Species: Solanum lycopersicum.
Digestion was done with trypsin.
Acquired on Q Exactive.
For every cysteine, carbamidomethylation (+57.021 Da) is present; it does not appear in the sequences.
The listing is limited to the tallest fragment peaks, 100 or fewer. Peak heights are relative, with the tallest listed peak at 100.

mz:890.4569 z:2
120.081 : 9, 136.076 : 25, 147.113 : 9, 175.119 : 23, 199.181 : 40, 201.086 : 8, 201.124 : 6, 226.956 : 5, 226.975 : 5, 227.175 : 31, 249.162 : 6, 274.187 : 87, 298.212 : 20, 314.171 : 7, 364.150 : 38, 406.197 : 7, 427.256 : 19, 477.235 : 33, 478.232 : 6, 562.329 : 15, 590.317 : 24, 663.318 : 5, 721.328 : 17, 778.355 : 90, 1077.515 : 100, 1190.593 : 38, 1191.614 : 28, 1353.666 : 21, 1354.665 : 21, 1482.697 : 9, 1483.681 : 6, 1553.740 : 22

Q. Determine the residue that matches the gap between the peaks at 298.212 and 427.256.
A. The step is 129.044; glutamate (E) has residue mass 129.043 and matches it.

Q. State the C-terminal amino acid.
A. Arginine [R].

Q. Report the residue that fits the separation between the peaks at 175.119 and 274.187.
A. Gap: 99.068 | Match: valine (V) | Residue mass: 99.068

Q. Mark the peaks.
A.
y1 +R	175.12
y2 +V	274.19
y7	721.33
y8 +G	778.36
y10 +WI	1077.52
y11 +I	1190.59
y12 +Y	1353.67
y13 +E	1482.70
y14 +A	1553.74
b2 +II	227.18
b3 +A	298.21
b4 +E	427.26
b5 +Y	590.32
a2	199.18
internal AE	201.09
internal IAE	314.17
internal AEY	364.15
internal EYI	406.20
internal IAEY	477.24
immonium Y	136.08
y12+i	1354.67

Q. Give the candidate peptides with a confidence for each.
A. {"IIAEYIWIGGSGMDVR": "firm"}

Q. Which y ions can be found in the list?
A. y1, y2, y7, y8, y10, y11, y12, y13 and y14.

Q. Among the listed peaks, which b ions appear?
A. b2, b3, b4 and b5.